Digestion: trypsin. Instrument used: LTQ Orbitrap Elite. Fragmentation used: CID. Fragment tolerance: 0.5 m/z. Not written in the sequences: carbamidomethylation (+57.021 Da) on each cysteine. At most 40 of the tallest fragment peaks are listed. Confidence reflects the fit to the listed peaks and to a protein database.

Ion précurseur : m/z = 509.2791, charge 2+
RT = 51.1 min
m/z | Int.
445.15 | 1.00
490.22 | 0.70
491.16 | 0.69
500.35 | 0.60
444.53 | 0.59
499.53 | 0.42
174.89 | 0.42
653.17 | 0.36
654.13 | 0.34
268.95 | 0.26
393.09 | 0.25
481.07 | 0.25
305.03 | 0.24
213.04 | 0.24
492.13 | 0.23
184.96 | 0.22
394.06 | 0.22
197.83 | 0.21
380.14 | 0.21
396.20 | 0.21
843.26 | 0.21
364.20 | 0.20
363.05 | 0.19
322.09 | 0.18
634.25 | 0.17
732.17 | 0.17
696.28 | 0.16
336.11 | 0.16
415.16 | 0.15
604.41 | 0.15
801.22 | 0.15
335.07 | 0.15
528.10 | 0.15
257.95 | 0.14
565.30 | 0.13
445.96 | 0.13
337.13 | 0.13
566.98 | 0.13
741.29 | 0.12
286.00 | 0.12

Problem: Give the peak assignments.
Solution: y1 (174.89); a2 (257.95); b2-17 (268.95); b2 (286.00); y2-17 (305.03); y2 (322.09); y3 (393.09); b3 (415.16); y7^2+ (445.15); y4 (490.22); precursor-18^2+ (500.35); b4 (528.10); b6 (696.28); y6 (732.17); b7 (843.26)

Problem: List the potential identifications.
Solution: ERELPAFR [99%]

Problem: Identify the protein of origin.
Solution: Magnesium transport protein CorA (corA, P0ABI6), residues 106 to 113.

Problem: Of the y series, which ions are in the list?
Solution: y1, y2, y3, y4, y6 and y7.